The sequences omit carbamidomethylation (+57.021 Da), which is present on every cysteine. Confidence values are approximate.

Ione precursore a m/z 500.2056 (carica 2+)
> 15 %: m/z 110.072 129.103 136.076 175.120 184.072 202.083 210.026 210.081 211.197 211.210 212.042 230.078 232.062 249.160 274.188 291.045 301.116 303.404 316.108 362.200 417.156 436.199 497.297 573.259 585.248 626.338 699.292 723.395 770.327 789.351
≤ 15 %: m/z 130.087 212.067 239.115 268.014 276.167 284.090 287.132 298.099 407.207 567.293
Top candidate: NDANPATHC, probability 0.99
Formula: C38H58N14O16S | Theoretical neutral mass: 998.3876 Da | Share of listed intensity explained: 33% | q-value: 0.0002 | Observed mass: 998.397 Da | Termini: one end was not made by the enzyme
Marked peaks: imm. H 110.072, a2 202.083, b2-H2O 212.067, b2 230.078, b3-NH3 284.090, y2-H2O 298.099, b3 301.116, y2 316.108, int. PATH 407.207, y3 417.156, y5 585.248, y6 699.292, y7 770.327

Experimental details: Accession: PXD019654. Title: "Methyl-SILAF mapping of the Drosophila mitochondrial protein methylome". organism=Drosophila melanogaster. The proteins had been digested by trypsin. The fragmentation method was HCD.